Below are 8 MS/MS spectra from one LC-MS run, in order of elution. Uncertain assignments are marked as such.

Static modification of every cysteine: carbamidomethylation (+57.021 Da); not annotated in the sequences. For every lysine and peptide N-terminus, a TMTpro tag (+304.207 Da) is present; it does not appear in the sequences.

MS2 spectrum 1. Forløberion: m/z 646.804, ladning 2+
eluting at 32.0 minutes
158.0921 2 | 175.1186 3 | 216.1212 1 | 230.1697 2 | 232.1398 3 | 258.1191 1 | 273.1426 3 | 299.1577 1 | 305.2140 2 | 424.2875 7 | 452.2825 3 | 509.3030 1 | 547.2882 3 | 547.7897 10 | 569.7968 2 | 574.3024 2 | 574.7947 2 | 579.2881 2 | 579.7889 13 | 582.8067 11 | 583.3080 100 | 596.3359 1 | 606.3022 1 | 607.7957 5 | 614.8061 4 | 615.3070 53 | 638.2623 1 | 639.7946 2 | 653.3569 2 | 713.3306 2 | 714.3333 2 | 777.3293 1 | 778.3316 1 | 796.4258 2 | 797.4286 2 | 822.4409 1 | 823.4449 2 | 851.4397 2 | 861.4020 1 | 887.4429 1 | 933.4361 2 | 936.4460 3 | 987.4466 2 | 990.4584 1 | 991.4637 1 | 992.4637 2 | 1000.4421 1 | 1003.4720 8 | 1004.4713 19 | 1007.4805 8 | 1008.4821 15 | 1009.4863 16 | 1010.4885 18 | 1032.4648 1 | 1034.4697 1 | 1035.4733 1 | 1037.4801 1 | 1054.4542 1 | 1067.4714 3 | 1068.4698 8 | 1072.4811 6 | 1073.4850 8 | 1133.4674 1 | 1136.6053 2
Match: FGSGM(ox)NM(ox)GR
Chance of being right: 0.90
Monoisotopic mass: 1291.5974 Da; Matched intensity: 7%
Peak annotations:
- y1 +R, 175.1186
- y2 +G, 232.1398
- b1 +F, 452.2825
- b2 +G, 509.3030
- b3 +S, 596.3359
- b4 +G, 653.3569
- y1-NH3, 158.0921
- y8-CH4SO, 777.3293
- a1, 424.2875
- prec-CH4SO(2+), 614.8061
- whole tag, 305.2140

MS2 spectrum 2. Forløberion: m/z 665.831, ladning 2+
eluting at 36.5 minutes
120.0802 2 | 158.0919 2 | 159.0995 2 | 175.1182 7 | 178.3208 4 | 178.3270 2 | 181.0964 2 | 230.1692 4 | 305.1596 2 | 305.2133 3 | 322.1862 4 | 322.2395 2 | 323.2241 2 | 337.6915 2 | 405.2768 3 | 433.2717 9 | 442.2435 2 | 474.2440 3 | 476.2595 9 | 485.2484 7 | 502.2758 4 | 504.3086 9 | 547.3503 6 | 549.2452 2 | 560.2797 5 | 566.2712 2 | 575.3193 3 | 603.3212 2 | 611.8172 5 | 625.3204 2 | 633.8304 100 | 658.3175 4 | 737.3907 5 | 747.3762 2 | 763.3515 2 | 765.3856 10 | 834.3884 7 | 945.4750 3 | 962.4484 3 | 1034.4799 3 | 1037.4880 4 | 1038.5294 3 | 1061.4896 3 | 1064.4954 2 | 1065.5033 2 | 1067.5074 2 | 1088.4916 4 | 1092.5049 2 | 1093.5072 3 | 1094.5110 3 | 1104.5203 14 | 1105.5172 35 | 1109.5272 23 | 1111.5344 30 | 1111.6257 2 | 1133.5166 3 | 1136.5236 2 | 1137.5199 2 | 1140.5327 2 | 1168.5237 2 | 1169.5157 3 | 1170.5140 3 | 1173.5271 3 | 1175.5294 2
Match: QACTPM(ox)FR
Chance of being right: 0.90
Monoisotopic mass: 1329.6494 Da; Matched intensity: 45%
Peak annotations:
- y1 +R, 175.1182
- y2 +F, 322.1862
- y4 +PM(ox), 566.2712
- b1 +Q, 433.2717
- b2 +A, 504.3086
- b4 +CT, 765.3856
- y1-NH3, 158.0919
- y2-NH3, 305.1596
- y4-CH4SO, 502.2758
- y4-NH3, 549.2452
- y5-CH4SO, 603.3212
- y6-CH4SO, 763.3515
- y7-CH4SO, 834.3884
- b4-H2O, 747.3762
- b6-CH4SO, 945.4750
- a1, 405.2768
- a4, 737.3907
- prec-CH4SO(2+), 633.8304
- immonium F, 120.0802
- whole tag, 305.2133

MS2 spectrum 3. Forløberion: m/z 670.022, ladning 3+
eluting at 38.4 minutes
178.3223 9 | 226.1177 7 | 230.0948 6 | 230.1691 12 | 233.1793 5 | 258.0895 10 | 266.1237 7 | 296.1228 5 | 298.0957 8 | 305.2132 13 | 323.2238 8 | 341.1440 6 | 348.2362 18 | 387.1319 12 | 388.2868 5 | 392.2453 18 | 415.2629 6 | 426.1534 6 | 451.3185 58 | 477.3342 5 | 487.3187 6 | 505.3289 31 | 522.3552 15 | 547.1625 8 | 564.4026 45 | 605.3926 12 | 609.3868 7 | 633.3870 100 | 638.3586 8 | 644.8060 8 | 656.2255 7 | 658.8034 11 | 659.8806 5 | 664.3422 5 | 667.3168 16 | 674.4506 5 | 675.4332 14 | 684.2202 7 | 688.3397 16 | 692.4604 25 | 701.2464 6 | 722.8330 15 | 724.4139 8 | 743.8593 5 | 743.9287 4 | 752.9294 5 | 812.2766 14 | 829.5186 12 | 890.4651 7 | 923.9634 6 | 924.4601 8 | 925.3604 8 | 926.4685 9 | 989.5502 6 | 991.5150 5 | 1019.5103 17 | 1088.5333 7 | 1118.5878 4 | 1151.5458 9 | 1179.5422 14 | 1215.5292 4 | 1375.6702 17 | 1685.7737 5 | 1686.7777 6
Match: SLQPCECHQIK
Chance of being right: 0.99
Monoisotopic mass: 2007.0527 Da; Matched intensity: 73%
Peak annotations:
- y1 +K, 451.3185
- y2 +I, 564.4026
- y3 +Q, 692.4604
- y4 +H, 829.5186
- y4(2+), 415.2629
- y5 +C, 989.5502
- y6 +E, 1118.5878
- y8 +PC, 1375.6702
- y8(2+), 688.3397
- b1 +S, 392.2453
- b2 +L, 505.3289
- b3 +Q, 633.3870
- b5 +PC, 890.4651
- b6 +E, 1019.5103
- b7 +C, 1179.5422
- b8(2+) +H, 658.8034
- b9(2+) +Q, 722.8330
- y3-H2O, 674.4506
- y3-NH3, 675.4332
- y9-NH3(2+), 743.8593
- b2-H2O, 487.3187
- a2, 477.3342
- a3, 605.3926
- a6, 991.5150
- a7, 1151.5458
- prec-NH3(3+), 664.3422
- QP internal, 226.1177
- PC-CO internal, 230.0948
- PC internal, 258.0895
- HQ internal, 266.1237
- CH internal, 298.0957
- PCE internal, 387.1319
- CHQ internal, 426.1534
- PCEC internal, 547.1625
- PCECH internal, 684.2202
- PCECHQ internal, 812.2766
- whole tag, 305.2132

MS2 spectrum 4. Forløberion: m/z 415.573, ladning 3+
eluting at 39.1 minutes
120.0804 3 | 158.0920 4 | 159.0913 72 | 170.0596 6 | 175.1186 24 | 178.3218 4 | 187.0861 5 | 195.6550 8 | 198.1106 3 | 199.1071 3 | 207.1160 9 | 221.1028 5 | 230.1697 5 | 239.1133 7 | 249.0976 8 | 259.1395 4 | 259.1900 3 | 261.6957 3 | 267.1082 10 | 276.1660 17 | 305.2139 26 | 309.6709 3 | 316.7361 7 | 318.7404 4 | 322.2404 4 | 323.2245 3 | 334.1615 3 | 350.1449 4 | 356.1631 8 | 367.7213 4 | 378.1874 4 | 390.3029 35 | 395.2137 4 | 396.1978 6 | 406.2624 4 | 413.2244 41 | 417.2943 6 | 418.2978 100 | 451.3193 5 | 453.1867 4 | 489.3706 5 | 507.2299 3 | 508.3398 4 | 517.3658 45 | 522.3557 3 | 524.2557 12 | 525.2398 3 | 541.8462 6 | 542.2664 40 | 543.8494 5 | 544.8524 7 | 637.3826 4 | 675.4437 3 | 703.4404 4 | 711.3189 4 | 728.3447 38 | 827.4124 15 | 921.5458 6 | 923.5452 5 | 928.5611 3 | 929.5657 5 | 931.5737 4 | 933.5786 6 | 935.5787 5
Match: IVWEHTR
Chance of being right: 0.99
Monoisotopic mass: 1243.6998 Da; Matched intensity: 78%
Peak annotations:
- y1 +R, 175.1186
- y2 +T, 276.1660
- y3 +H, 413.2244
- y3(2+), 207.1160
- y4 +E, 542.2664
- y5 +W, 728.3447
- y6 +V, 827.4124
- b1 +I, 418.2978
- b2 +V, 517.3658
- b3 +W, 703.4404
- y1-NH3, 158.0920
- y2-NH3, 259.1395
- y3-H2O, 395.2137
- y3-NH3, 396.1978
- y3-H2O(2+), 198.1106
- y4-H2O, 524.2557
- y4-NH3, 525.2398
- y5-NH3, 711.3189
- y5-NH3(2+), 356.1631
- a1, 390.3029
- a2, 489.3706
- a3, 675.4437
- HT-H2O internal, 221.1028
- HT internal, 239.1133
- EH-H2O internal, 249.0976
- EH internal, 267.1082
- WEH internal, 453.1867
- immonium W, 159.0913
- whole tag, 305.2139

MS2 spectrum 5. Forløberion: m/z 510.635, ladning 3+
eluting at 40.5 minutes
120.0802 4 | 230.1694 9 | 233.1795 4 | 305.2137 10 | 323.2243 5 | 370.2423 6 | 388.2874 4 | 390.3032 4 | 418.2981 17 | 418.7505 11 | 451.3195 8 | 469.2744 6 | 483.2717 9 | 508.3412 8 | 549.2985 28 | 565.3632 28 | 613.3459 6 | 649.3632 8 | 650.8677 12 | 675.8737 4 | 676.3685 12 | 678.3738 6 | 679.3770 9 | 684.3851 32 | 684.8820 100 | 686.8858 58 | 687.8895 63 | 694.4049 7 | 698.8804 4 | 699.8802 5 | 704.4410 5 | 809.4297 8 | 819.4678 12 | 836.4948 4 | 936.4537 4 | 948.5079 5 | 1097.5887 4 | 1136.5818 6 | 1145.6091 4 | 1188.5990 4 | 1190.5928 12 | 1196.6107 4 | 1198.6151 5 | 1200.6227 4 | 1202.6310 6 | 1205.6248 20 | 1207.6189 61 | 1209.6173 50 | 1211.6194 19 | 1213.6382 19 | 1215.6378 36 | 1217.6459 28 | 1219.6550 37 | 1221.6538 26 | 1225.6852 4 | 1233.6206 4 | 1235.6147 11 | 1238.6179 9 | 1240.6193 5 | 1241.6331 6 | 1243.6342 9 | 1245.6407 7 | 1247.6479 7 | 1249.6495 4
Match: IFRDEGGK
Chance of being right: 0.90
Monoisotopic mass: 1528.8859 Da; Matched intensity: 15%
Peak annotations:
- y1 +K, 451.3195
- y2 +G, 508.3412
- y4 +EG, 694.4049
- y5 +D, 809.4297
- b1 +I, 418.2981
- b2 +F, 565.3632
- b4 +RD, 836.4948
- b4(2+), 418.7505
- b5(2+) +E, 483.2717
- b3-NH3, 704.4410
- b4-NH3, 819.4678
- b5-NH3, 948.5079
- a1, 390.3032
- immonium F, 120.0802
- whole tag, 305.2137

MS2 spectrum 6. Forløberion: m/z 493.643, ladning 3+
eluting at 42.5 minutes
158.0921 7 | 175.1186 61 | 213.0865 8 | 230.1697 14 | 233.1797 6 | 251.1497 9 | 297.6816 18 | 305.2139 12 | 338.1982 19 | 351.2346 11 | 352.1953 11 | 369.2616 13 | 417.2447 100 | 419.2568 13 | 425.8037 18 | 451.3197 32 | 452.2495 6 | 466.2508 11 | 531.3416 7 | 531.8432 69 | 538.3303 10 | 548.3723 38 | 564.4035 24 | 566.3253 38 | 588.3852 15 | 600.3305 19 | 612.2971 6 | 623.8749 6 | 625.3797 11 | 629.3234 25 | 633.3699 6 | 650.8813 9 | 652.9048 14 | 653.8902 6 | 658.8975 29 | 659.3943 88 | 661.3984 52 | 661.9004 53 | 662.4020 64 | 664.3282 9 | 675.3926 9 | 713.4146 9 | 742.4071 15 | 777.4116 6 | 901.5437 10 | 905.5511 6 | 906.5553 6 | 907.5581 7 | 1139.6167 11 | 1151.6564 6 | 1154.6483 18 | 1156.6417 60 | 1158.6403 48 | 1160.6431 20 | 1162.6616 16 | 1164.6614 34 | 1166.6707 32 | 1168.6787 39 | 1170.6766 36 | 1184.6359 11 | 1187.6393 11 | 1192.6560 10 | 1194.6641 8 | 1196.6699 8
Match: KLPDLER
Chance of being right: 0.80
Also possible: KLPDIER (0.20)
Peak annotations (first sequence):
- y1 +R, 175.1186
- y3 +LE, 417.2447
- y5 +PD, 629.3234
- y6 +L, 742.4071
- b1(2+) +K, 369.2616
- b2(2+) +L, 425.8037
- b4(2+) +PD, 531.8432
- b5(2+) +L, 588.3852
- b6(2+) +E, 652.9048
- y1-NH3, 158.0921
- y5-NH3, 612.2971
- whole tag, 305.2139

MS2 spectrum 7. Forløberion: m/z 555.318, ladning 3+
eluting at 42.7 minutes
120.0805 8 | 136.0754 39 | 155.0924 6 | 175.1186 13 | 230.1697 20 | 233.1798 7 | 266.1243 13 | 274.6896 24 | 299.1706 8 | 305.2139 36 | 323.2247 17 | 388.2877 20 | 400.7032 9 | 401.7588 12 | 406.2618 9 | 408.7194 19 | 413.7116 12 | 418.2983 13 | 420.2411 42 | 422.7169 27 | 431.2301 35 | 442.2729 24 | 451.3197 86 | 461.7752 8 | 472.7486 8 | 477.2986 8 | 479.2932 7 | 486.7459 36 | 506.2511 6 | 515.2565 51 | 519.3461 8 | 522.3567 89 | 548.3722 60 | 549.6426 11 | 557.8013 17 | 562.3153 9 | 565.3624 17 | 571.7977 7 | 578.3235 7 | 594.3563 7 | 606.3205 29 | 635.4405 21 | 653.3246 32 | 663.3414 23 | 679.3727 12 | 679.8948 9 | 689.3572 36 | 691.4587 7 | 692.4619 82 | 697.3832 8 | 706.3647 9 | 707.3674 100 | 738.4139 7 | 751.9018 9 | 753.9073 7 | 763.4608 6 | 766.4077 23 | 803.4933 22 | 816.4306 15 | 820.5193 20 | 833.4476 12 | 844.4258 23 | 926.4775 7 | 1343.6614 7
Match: DWTHQGIAK
Chance of being right: 0.99
Monoisotopic mass: 1662.9339 Da; Matched intensity: 58%
Peak annotations:
- y1 +K, 451.3197
- y2 +A, 522.3567
- y3 +I, 635.4405
- y4 +G, 692.4619
- y5 +Q, 820.5193
- y6(2+) +H, 479.2932
- b1 +D, 420.2411
- b2 +W, 606.3205
- b3 +T, 707.3674
- b4 +H, 844.4258
- b4(2+), 422.7169
- b5(2+) +Q, 486.7459
- b6(2+) +G, 515.2565
- b7(2+) +I, 571.7977
- y5-NH3, 803.4933
- b3-H2O, 689.3572
- b4-H2O(2+), 413.7116
- b6-H2O(2+), 506.2511
- a2, 578.3235
- a3, 679.3727
- a4, 816.4306
- prec-NH3(3+), 549.6426
- HQ internal, 266.1243
- QGI internal, 299.1706
- whole tag, 305.2139

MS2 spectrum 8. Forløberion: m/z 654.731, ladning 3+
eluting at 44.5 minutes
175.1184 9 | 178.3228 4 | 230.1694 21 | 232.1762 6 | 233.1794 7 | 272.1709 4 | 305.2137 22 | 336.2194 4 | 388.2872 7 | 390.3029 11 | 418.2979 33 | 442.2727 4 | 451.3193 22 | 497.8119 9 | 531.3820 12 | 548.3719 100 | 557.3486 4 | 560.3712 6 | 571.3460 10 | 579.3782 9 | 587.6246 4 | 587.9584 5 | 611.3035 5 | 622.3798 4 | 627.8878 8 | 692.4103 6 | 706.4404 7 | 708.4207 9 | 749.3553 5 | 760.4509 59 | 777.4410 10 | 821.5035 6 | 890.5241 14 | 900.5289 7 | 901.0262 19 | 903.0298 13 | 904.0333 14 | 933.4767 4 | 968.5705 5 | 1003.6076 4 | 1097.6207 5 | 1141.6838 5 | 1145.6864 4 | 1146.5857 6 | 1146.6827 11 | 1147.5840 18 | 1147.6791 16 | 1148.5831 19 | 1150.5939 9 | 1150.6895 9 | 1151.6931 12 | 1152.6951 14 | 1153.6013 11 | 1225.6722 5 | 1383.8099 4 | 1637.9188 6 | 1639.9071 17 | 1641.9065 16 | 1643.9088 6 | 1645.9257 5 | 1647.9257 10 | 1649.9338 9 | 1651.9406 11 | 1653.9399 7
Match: KQEFLEQK
Chance of being right: 0.90
Monoisotopic mass: 1961.1767 Da; Matched intensity: 17%
Peak annotations:
- y1 +K, 451.3193
- y2 +Q, 579.3782
- y3 +E, 708.4207
- y4 +L, 821.5035
- y5 +F, 968.5705
- y6 +E, 1097.6207
- y7 +Q, 1225.6722
- b3(2+) +KQE, 497.8119
- b4 +F, 1141.6838
- b4(2+), 571.3460
- b5(2+) +L, 627.8878
- b6 +E, 1383.8099
- b6(2+), 692.4103
- whole tag, 305.2137

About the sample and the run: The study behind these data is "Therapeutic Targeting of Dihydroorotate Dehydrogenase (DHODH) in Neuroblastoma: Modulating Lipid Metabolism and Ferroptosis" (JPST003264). Sample organism: Homo sapiens. Sample details: strain: SK-N-BE(2)C; material: cells; medium: DMEM with 10% fetal bovine serum; mixed conditions: Regorafenib vs DMSO vehicle, DHODH shRNA knockdown vs LacZ control; fraction: fraction 7. Enzymatic digestion was performed using trypsin. Data were collected with HCD fragmentation on Orbitrap Fusion Lumos.